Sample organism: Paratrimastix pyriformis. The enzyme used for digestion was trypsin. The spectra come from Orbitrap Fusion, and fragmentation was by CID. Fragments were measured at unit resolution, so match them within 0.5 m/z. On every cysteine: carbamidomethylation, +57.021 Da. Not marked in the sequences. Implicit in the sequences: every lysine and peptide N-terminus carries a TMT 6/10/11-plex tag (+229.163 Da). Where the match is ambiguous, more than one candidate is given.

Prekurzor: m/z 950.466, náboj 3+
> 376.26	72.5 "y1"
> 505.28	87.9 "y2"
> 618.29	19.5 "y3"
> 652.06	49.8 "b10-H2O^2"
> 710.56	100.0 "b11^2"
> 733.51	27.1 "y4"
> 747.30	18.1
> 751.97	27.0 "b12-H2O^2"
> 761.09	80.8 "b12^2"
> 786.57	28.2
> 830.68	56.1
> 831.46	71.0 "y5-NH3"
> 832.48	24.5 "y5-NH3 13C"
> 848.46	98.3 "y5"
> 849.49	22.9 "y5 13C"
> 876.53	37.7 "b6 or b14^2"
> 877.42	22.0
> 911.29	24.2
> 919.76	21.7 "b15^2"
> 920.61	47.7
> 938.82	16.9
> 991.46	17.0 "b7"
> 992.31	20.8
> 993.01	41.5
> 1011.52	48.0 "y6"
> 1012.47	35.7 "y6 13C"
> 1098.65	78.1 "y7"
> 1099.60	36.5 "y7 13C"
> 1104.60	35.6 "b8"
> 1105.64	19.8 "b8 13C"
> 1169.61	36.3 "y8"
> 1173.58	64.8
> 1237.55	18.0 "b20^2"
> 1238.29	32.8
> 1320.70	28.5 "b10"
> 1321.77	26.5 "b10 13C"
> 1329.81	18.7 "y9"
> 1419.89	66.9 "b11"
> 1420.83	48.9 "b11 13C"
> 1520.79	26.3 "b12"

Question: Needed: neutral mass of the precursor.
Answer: It is 2848.376 Da, since (m/z − 1.00728) × 3 gives that value.

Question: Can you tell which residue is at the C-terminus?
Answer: The residue is lysine (K).

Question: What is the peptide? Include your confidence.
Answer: TGPYVEDLSEVTCASYDDIEK [0.99]

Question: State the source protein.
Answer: Kinesin-like protein (PAPYR_7349, A0ABQ8UK85), residues 192 to 212.

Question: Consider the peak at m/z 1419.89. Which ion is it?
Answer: The ion b11 gives the peak at m/z 1419.89; it corresponds to the first 11 residues (TGPYVEDLSEV), charge 1+.